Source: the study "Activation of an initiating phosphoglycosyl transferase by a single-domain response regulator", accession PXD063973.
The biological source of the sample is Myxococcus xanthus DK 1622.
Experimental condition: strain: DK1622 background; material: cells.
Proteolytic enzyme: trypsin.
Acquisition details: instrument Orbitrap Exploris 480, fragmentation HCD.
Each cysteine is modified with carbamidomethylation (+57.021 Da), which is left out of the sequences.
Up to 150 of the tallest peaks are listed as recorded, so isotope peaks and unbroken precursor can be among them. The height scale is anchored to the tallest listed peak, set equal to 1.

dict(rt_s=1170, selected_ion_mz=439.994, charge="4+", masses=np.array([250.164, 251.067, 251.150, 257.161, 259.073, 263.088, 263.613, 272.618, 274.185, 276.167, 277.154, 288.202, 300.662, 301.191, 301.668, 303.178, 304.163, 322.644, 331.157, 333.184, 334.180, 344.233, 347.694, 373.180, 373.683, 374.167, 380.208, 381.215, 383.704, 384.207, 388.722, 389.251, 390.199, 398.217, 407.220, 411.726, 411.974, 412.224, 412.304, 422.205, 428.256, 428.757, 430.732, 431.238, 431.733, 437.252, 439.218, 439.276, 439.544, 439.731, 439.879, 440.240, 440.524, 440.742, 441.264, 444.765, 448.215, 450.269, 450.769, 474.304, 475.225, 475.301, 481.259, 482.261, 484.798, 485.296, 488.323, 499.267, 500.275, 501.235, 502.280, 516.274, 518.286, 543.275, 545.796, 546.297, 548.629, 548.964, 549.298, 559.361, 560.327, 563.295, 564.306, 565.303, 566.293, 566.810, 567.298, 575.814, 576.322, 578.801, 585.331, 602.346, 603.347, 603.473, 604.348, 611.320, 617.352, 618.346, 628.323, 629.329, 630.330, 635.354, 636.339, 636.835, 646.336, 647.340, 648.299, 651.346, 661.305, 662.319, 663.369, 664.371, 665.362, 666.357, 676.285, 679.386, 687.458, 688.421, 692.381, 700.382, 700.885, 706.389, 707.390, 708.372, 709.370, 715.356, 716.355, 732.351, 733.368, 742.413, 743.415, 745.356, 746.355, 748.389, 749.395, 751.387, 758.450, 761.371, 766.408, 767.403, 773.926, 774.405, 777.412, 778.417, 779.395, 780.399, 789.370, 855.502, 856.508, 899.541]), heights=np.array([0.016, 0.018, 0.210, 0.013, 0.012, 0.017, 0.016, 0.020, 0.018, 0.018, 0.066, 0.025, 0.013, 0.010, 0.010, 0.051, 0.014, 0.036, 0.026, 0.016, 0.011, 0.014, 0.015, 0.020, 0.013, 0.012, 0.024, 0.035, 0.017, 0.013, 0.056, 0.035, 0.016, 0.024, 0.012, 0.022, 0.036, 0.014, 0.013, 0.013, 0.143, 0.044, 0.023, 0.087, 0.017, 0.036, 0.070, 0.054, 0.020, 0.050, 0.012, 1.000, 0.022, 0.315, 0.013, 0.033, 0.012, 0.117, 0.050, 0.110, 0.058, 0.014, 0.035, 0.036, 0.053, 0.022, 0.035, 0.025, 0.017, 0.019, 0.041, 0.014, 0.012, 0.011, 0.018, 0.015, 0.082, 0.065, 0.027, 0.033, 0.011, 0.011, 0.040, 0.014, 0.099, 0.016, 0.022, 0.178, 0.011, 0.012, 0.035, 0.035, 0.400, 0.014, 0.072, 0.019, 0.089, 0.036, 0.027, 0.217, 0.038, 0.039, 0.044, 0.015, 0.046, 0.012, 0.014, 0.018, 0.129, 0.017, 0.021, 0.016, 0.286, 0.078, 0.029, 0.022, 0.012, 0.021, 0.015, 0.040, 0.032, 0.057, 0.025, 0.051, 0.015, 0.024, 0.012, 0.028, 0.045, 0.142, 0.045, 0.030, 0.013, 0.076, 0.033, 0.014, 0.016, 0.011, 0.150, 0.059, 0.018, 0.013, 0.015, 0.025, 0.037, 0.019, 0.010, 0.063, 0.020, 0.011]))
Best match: IPFKDAADPDKAVLTR
Confidence: 0.90
Molecular formula: C79H129N21O24 | Calculated mass: 1755.9519 Da | Explained intensity: 10% | Bonds covered: 10 of 15 | Neutral mass: 1755.947 Da
Peak labels:
276.167: y2
389.251: y3
488.323: y4
559.361: y5
687.458: y6
344.233: y6(2+)
899.541: y8
450.269: y8(2+)
636.339: y12(2+)
700.382: y13(2+)
773.926: y14(2+)
516.274: y14(3+)
548.629: y15(3+)
411.726: y15(4+)
499.267: y9-NH3(2+)
411.974: y15(4+)+i
412.224: y15(4+)+2i
450.769: y8(2+)+i
548.964: y15(3+)+i
549.298: y15(3+)+2i
700.885: y13(2+)+i
Likely also present: HLFTFSK (2+, m/z 440.24): b2 251.150, y3 381.215, y4 482.261, y5 629.329, b5 646.336, b6 733.368, y6 742.413